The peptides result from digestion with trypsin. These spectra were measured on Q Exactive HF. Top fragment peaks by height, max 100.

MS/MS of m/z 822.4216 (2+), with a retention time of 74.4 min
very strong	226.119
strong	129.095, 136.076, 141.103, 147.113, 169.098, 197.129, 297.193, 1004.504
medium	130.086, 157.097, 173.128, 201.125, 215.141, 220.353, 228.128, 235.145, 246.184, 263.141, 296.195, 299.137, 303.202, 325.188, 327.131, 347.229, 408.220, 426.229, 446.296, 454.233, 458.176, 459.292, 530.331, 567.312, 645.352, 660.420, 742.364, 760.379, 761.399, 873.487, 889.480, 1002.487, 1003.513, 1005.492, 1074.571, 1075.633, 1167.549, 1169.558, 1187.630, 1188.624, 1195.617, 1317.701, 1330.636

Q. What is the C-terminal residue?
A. K, lysine.

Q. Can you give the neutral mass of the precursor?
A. The neutral mass is 1642.829 Da, from (m/z − 1.00728) × 2.

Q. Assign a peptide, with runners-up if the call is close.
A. LTVYYMIDDAGVGVK, probability 99%

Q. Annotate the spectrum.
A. y1-NH3 at 130.086 | imm Y at 136.076 | y1 at 147.113 | b2-H2O at 197.129 | b2 at 215.141 | y2 at 246.184 | b3-H2O at 296.195 | y3 at 303.202 | internal YYM at 458.176 | y5 at 459.292 | y6 at 530.331 | y7 at 645.352 | y8-H2O at 742.364 | y8 at 760.379 | y10 at 1004.504 | y11 at 1167.549 | y12 at 1330.636